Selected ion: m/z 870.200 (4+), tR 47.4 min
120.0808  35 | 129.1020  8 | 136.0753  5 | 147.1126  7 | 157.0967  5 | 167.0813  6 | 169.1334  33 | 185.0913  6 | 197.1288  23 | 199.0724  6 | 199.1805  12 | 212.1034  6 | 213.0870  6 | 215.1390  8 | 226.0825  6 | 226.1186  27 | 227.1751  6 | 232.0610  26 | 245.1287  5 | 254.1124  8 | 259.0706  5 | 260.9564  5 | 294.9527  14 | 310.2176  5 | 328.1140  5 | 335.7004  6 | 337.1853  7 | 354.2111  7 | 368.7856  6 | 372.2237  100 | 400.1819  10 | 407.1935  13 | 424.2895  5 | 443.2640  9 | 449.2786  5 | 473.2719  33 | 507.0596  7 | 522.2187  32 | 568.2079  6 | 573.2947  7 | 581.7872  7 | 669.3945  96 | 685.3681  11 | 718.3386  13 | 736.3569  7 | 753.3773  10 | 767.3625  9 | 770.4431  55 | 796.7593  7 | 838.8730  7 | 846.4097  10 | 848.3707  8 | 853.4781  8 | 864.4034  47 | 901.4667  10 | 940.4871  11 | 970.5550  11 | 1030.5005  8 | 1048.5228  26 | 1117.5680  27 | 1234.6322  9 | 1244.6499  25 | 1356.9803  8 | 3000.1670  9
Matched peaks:
147.1126,y1
372.2237,y3
473.2719,y4
669.3945,y6
770.4431,y7
970.5550,y9
685.3681,y13^2+
901.4667,b9
1048.5228,b10
573.2947,b11^2+
1244.6499,b12
129.1020,y1-H2O
354.2111,y3-H2O
199.0724,b2-H2O
157.0967,internal PS-CO
167.0813,internal PS-H2O
169.1334,internal PV-CO
185.0913,internal PS
197.1288,internal PV
213.0870,internal PD
215.1390,internal LT
226.1186,internal QP
245.1287,internal FP
328.1140,internal PDD
400.1819,internal QPSS
407.1935,internal PPPD
424.2895,internal KPVV
443.2640,internal PVVF
522.2187,internal PPPDD
120.0808,Imm-F
What it could be:
- ESSSSKPVVFPVPPPDDLTQPSSQSLTPVTPQK selected as M+1 - favoured, 80%
- ESSSSKPVVFPVPPPDDLTQ[Deamidated]PSSQSLTPVTPQK - outside chance, 10%
The 1 Da shift has two readings: isotope or deamidation.
Source protein: Transcription factor E2F5 (E2F5, Q15329); Position in protein: 232-264; Organism: Homo sapiens

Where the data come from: Species of origin: Homo sapiens. Peptides were produced with trypsin as the protease. The spectra were recorded with HCD fragmentation.